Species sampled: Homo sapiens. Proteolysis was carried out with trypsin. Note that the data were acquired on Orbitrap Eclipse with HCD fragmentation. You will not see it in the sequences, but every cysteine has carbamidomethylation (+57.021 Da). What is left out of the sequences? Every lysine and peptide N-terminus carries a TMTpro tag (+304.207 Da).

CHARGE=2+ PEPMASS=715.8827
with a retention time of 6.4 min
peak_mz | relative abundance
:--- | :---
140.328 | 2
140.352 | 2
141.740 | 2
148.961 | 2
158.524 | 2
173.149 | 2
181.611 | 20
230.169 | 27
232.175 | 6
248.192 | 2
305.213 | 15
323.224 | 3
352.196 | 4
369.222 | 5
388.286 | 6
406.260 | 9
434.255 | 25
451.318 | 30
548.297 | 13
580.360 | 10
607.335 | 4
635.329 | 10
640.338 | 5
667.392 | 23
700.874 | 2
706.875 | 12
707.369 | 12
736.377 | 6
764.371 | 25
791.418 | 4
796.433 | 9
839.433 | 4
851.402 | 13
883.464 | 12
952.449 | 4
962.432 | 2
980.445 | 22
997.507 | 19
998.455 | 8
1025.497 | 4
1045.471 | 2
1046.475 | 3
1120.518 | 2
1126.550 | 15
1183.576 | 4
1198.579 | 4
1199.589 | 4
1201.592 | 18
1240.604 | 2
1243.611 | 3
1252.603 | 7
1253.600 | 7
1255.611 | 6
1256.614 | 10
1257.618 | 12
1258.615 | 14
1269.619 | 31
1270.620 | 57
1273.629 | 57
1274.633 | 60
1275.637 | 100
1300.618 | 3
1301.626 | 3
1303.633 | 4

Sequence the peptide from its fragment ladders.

The precursor is at m/z 715.8827, its charge is 2+, and its neutral mass is 1429.751 Da.

The y-ion series, read from the C-terminus, with a start of 19.018 (water plus a proton):
y1 451.318: +432.300 = K(+304.21)
y2 580.360: +129.042 = E
y3 667.392: +87.032 = S
y4 796.433: +129.041 = E
y5 883.464: +87.031 = S
y6 997.507: +114.043 = N
Going from the last y ion to the whole peptide (MH+): 433.25 = E with the terminal +304.21

The b ions, taken from the N-terminus, build up from a proton (1.007):
b1 434.255: +433.248 = E with the terminal +304.21
b2 548.297: +114.042 = N
b3 635.329: +87.032 = S
b4 764.371: +129.042 = E
b5 851.402: +87.031 = S
b6 980.445: +129.043 = E
Gap between the last b ion and the whole peptide (MH+, less water): 432.30 = K(+304.21)

Matched peptide: ENSESEK. Calculated mass: 1429.755 Da.

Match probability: 99%
Peak annotations: 305.213: tag ion, 406.260: a1, 434.255: b1, 451.318: y1, 548.297: b2, 580.360: y2, 607.335: a3, 635.329: b3, 667.392: y3, 706.875: precursor-H2O++, 707.369: precursor-NH3++, 736.377: a4, 764.371: b4, 796.433: y4, 851.402: b5, 883.464: y5, 952.449: a6, 962.432: b6-H2O, 980.445: b6, 997.507: y6